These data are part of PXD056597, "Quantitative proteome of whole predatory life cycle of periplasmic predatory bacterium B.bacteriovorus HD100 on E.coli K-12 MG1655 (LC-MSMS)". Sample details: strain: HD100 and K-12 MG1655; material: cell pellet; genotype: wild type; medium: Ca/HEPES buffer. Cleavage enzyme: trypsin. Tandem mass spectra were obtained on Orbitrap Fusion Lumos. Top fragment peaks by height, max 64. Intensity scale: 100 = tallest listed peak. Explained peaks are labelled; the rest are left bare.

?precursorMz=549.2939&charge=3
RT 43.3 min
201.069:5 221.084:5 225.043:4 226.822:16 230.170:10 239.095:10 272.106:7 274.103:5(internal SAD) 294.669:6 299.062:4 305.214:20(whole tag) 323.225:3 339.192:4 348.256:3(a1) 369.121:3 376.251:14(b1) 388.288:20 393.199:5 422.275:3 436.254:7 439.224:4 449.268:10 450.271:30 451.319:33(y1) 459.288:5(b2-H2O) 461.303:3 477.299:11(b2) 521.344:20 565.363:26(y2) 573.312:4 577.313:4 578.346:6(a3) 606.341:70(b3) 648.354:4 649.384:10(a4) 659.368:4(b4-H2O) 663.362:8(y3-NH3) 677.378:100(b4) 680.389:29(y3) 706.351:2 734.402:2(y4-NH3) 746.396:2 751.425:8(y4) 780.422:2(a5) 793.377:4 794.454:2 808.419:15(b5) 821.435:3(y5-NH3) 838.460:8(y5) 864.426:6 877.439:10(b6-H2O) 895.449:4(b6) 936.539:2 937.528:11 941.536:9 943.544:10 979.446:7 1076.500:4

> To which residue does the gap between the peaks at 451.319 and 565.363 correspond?
The gap amounts to 114.044; the matching residue is asparagine (N) at residue mass 114.043.

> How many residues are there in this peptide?
The peptide is 10 residues long.

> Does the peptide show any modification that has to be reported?
Yes, record a TMTpro tag on the N-terminus and a TMTpro tag on K10.

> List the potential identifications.
(tmtpro)-ATEAMSADNK(tmtpro)
Confidence in the match: 99%
Looks chimeric with: (tmtpro)-MHPDASEATMVR, charge 3, m/z 550.28; its peaks: 573.31 b2 | 577.31 y5 | 706.35 y6 | 864.43 y8 | 979.45 y9 | 1076.50 y10